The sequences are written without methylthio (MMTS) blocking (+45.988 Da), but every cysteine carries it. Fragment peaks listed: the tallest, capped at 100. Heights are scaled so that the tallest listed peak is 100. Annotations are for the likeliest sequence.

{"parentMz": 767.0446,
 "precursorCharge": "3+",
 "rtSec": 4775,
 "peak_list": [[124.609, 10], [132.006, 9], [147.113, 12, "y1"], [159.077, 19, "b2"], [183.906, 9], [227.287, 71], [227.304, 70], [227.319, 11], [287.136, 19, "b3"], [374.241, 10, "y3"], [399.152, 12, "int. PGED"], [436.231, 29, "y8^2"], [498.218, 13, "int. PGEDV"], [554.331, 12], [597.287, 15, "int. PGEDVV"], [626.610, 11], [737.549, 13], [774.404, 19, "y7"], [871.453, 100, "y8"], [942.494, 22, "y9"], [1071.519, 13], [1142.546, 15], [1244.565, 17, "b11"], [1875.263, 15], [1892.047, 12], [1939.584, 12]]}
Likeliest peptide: TGQCFTPHIVNIAPGEDVVQK, good
Monoisotopic mass: 2298.1137 Da
Precursor error: -0.7 ppm

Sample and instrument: The specimen is from Arabidopsis thaliana. Sample conditions: strain: Col-0; material: seedlings, 7-day-old; extract: streptavidin pull-down of biotinylated proteins, on-bead trypsin digest. Cleavage enzyme: trypsin. Spectra were recorded on Orbitrap Exploris 480 using HCD fragmentation.